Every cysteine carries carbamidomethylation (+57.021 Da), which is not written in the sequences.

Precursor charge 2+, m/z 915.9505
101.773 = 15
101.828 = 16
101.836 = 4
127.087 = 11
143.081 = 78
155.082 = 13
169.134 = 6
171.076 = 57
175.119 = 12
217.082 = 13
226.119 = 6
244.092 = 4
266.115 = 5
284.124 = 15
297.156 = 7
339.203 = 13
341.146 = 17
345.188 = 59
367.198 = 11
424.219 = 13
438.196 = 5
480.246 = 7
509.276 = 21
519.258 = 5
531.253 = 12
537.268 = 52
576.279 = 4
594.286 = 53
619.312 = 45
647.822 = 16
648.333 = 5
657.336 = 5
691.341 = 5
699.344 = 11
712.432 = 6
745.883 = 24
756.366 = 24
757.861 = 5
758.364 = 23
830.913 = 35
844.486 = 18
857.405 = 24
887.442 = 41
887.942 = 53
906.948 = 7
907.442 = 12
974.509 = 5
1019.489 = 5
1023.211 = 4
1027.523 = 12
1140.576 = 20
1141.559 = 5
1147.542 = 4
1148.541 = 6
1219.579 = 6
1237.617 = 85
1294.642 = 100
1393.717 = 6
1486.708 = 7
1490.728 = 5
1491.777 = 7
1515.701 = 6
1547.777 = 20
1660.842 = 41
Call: GP[Oxidation]P[Oxidation]GPVGPP[Oxidation]GLTGPAGEP[Oxidation]GR, probability 75%; else none of these, probability 25%
Peak labels:
y1: 175.119
y3: 345.188
y5: 531.253
y7: 699.344
y8: 756.366
y9: 857.405
y11: 1027.523
y12: 1140.576
y13: 1237.617
y13++: 619.312
y14: 1294.642
y14++: 647.822
y15: 1393.717
y16++: 745.883
y17: 1547.777
y18: 1660.842
y18++: 830.913
y19++: 887.442
b2: 171.076
b3: 284.124
b4: 341.146
b5: 438.196
b6: 537.268
b7: 594.286
b8: 691.341
b11: 974.509
b17: 1486.708
b3-H2O: 266.115
b6-H2O: 519.258
b7-H2O: 576.279
a2: 143.081
a6: 509.276
precursor-H2O++: 906.948
precursor-NH3++: 907.442
GP-CO internal: 127.087
GP internal: 155.082
GPA internal: 226.119
P[Oxidation]GPV internal: 367.198
P[Oxidation]GPVG internal: 424.219
P[Oxidation]P[Oxidation]GPV internal: 480.246
y19++ iso1: 887.942

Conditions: Sample: Homo sapiens. The sample: material: tumor tissue; clinical group: adamantinomatous craniopharyngioma. The protein sample was treated with trypsin for digestion. Fragmentation: HCD; instrument: Q Exactive Plus.